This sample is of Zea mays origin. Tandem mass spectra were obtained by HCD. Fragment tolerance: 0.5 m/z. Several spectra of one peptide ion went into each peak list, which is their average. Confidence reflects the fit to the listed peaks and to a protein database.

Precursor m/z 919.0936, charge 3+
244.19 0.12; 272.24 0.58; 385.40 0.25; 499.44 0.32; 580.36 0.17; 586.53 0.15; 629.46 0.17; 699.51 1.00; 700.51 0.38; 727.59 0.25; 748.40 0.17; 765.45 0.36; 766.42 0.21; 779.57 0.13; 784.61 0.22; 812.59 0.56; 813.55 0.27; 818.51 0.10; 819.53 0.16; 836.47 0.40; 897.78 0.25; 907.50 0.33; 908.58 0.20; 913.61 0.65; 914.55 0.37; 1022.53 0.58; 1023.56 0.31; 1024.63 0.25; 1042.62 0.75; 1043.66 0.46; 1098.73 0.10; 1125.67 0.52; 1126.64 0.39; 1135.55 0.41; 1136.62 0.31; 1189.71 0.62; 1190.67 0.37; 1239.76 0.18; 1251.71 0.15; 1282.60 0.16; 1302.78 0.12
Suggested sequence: PEHSENAAADLM[Oxidation]GNIM[Oxidation]ETIAENLPR (prob. 0.99)
PTMs: oxidation on M12 and oxidation on M16 | Theoretical neutral mass: 2754.2589 Da | Backbone bonds with an ion: 16 of 24
Assigned peaks: y_2 at 272.24; y_3 at 385.40; y_4 at 499.44; b_5 at 580.36; y_6 at 699.51; y_6+i at 700.51; b_14(2+) at 727.59; b_7-NH3 at 748.40; b_7 at 765.45; b_7+i at 766.42; y_7 at 812.59; y_7+i at 813.55; b_8-H2O at 818.51; b_8-NH3 at 819.53; b_8 at 836.47; b_9 at 907.50; b_9+i at 908.58; y_8 at 913.61; y_8+i at 914.55; b_10 at 1022.53; b_10+i at 1023.56; y_9 at 1042.62; y_9+i at 1043.66; b_11 at 1135.55; b_11+i at 1136.62; y_10 at 1189.71; y_10+i at 1190.67; b_12 at 1282.60; y_11 at 1302.78